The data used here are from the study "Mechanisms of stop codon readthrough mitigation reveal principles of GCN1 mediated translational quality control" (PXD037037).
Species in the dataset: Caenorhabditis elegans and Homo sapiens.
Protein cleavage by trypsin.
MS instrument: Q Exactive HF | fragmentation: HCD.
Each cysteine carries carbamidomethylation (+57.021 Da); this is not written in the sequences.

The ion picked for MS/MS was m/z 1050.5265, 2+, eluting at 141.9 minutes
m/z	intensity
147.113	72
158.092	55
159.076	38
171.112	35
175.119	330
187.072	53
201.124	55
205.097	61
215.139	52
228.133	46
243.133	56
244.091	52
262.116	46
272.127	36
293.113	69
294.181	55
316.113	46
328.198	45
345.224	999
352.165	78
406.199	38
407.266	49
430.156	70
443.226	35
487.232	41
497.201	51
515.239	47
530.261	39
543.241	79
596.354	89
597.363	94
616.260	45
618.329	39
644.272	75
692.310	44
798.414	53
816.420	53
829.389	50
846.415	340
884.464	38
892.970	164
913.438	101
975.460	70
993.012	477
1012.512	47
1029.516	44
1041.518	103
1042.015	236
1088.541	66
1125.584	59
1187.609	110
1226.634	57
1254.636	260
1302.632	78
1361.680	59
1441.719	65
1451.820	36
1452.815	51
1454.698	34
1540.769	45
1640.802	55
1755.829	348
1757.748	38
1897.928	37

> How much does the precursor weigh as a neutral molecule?
2099.038 Da, which is the difference m/z − 1.00728 multiplied by 2.

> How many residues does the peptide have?
19 amino acid residues.

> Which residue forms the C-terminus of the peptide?
The residue is arginine (R).

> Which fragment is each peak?
ion	m/z
y1	175.12
y3	345.22
y6	618.33
y8	846.42
y9	975.46
y10	1088.54
y11	1187.61
y12	1302.63
y16 2+	892.97
y18 2+	993.01
b2	187.07
b3	316.11
b4	430.16
b5	543.24
b7	798.41
b8	913.44
b9	1012.51
b10	1125.58
b11	1254.64
b15	1640.80
b16	1755.83
y1-NH3	158.09
y3-NH3	328.20
y4-NH3	443.23
y5-NH3	530.26
y8-NH3	829.39
y13-NH3	1441.72
y14-NH3	1540.77
y16-NH3 2+	884.46
a2	159.08
a11	1226.63
precursor-H2O 2+	1041.52
precursor-NH3 2+	1042.02
internal-GL	171.11
internal-IE-CO	215.14
internal-NL	228.13
internal-IE	243.13
internal-EN	244.09

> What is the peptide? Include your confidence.
DAENLVRDVIEPMASDGLR, high, 99%

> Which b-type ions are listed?
b2, b3, b4, b5, b7, b8, b9, b10, b11, b15 and b16.